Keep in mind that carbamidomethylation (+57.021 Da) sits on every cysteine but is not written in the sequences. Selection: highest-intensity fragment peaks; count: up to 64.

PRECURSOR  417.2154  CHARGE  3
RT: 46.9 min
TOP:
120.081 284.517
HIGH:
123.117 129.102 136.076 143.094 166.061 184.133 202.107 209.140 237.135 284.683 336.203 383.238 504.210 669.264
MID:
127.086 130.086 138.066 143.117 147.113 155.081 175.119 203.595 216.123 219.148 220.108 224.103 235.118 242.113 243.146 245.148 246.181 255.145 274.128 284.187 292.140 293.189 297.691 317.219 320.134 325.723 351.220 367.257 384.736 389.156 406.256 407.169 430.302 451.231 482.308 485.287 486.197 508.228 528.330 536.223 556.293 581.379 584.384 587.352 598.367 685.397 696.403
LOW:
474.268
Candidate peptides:
  [+27.9949]-HPGSFDVVHVK, 0.70
  HPGS[+27.9949]FDVVHVK, 0.15
Positional isomers that this scan does not fully resolve.
Neutral mass: 1248.624 Da
Marked peaks (first sequence): 120.08 = immonium F | 129.10 = y1-H2O+ | 130.09 = y1-NH3+ | 138.07 = a1+ | 147.11 = y1+ | 166.06 = b1+ | 224.10 = internal PGS-H2O | 235.12 = a2+ | 242.11 = internal PGS | 246.18 = y2+ | 292.14 = a3+ | 320.13 = b3+ | 336.20 = internal VVH | 383.24 = y3+ | 389.16 = b4-H2O+ | 407.17 = b4+ | 451.23 = internal DVVH | 482.31 = y4+ | 504.21 = internal PGSFD | 536.22 = b5-H2O+ | 581.38 = y5+ | 669.26 = b6+ | 696.40 = y6+

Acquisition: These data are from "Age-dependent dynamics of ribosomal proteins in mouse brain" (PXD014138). The biological material was derived from Mus musculus. Conditions of this sample: strain: CD-1 IGS. Proteolysis: trypsin. The mass spectrometer was Orbitrap Fusion.